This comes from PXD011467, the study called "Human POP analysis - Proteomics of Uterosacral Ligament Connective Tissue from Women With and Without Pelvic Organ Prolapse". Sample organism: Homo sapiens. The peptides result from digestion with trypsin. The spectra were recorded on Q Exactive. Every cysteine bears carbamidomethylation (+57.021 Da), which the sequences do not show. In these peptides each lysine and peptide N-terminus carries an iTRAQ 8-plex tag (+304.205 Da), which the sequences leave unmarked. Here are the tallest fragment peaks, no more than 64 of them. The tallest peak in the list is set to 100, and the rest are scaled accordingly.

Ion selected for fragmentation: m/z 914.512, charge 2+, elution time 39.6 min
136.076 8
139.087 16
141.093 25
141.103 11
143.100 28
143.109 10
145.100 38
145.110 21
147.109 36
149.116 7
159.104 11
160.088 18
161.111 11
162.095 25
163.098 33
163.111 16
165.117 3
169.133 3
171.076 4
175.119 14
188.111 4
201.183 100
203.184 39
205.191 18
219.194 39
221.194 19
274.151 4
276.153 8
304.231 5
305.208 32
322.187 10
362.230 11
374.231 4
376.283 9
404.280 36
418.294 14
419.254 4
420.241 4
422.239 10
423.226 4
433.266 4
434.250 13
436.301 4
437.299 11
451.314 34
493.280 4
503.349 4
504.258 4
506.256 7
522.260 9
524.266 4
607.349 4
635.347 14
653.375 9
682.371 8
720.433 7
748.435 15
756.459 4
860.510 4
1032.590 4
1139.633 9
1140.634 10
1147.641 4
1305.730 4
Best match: GCLLYGPPGTGK
Confidence in the match: possible, 45%
Other contenders: something else, possible, 55%
Neutral mass: 1827.009 Da
Labelled peaks:
136.076 8 imm. Y
139.087 16 unknown
141.093 25 unknown
141.103 11 unknown
143.100 28 unknown
143.109 10 unknown
145.100 38 unknown
145.110 21 unknown
147.109 36 unknown
149.116 7 unknown
159.104 11 unknown
160.088 18 unknown
161.111 11 unknown
162.095 25 unknown
163.098 33 unknown
163.111 16 unknown
165.117 3 unknown
169.133 3 unknown
171.076 4 unknown
175.119 14 unknown
188.111 4 unknown
201.183 100 unknown
203.184 39 unknown
205.191 18 unknown
219.194 39 unknown
221.194 19 unknown
274.151 4 unknown
276.153 8 unknown
304.231 5 unknown
305.208 32 intact tag
322.187 10 unknown
362.230 11 b(1)
374.231 4 unknown
376.283 9 unknown
404.280 36 unknown
418.294 14 unknown
419.254 4 unknown
420.241 4 unknown
422.239 10 y(6)-NH3++
423.226 4 unknown
433.266 4 unknown
434.250 13 unknown
436.301 4 unknown
437.299 11 unknown
451.314 34 y(1)
493.280 4 unknown
503.349 4 unknown
504.258 4 b(2)-H2O
506.256 7 unknown
522.260 9 b(2)
524.266 4 unknown
607.349 4 a(3)
635.347 14 b(3)
653.375 9 unknown
682.371 8 unknown
720.433 7 a(4)
748.435 15 b(4)
756.459 4 unknown
860.510 4 y(6)
1032.590 4 unknown
1139.633 9 unknown
1140.634 10 unknown
1147.641 4 unknown
1305.730 4 unknown